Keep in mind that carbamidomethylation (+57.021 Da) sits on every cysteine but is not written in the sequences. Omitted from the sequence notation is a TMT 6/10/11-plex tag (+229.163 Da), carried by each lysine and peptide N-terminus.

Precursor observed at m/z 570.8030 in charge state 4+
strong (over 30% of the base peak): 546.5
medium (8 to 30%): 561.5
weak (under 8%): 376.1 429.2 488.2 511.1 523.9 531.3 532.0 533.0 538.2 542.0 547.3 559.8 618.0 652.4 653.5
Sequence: AQPGS[Phospho]PQALGGPHGPATAK 90%
Modified residues: phosphorylation on S5; Molecular formula: C91[13C]8H161N26[15N]2O31P; Theoretical neutral mass: 2279.1829 Da; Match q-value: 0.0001; Organism: Mus musculus; Observed mass: 2279.183 Da; Order taken from the database: A1-Q7, A8-L9, G11-K19
Marked peaks:
y9²⁺ 533.0
precursor-H3PO4⁴⁺ 546.5
y10²⁺ 561.5
b5-H3PO4 652.4
y12²⁺ 653.5

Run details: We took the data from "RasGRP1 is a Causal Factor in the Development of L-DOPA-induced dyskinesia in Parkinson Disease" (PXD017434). Biological source: Mus musculus. Striatum lysed in RIPA, acetone precipitated, reduced/alkylated, trypsin digested, TMT labelled and pooled; phosphopeptides enriched with Fe-NTA; nanoLC on PepMap C18 (240 min gradient), Orbitrap Fusion SPS-MS3. The digesting enzyme was trypsin. Instrument: Orbitrap Fusion, CID. MS2 resolution: low (0.5 m/z tolerance).